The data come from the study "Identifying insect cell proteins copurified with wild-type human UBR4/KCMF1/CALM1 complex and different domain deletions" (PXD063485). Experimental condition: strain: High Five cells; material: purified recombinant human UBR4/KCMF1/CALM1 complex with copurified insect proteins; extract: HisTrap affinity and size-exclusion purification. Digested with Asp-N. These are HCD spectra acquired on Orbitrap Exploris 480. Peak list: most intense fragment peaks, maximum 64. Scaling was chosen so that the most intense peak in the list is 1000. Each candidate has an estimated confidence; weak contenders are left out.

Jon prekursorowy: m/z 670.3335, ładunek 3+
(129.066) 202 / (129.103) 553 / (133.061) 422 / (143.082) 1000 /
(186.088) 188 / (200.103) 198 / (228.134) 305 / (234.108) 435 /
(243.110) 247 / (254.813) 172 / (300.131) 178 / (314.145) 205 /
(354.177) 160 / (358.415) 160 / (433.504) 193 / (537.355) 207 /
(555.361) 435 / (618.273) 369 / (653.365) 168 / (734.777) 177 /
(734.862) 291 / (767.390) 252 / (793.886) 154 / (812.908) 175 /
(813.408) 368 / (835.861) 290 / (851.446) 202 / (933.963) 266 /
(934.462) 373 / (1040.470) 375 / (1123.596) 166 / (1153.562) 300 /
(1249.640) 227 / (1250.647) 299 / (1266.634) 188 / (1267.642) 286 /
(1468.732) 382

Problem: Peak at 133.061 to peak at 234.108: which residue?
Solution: Observed difference: 101.047. Matching residue: threonine (T). Residue mass: 101.048.

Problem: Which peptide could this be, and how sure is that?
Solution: AAGGQGVAMILERHPDATTN
Confidence: 99%
Alternative assignments: nothing close

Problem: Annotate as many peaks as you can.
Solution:
- 129.066: int. AG
- 133.061: y1
- 143.082: b2
- 186.088: int. GQ
- 200.103: b3
- 228.134: int. GVA
- 234.108: y2
- 243.110: int. GGQ
- 300.131: int. GGQG
- 314.145: int. AGGQ
- 618.273: y6
- 734.862: y13 2+
- 793.886: b16-NH3 2+
- 812.908: y15 2+
- 933.963: y18 2+
- 934.462: y18 2+ isotope
- 1040.470: y9
- 1153.562: y10
- 1266.634: y11
- 1267.642: y11 isotope
- 1468.732: y13

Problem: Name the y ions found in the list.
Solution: y1, y2, y6, y9, y10, y11, y13, y15 and y18.

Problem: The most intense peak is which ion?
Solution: At m/z 143.082 the ion is b2, which denotes the first 2 residues (AA), charge 1+.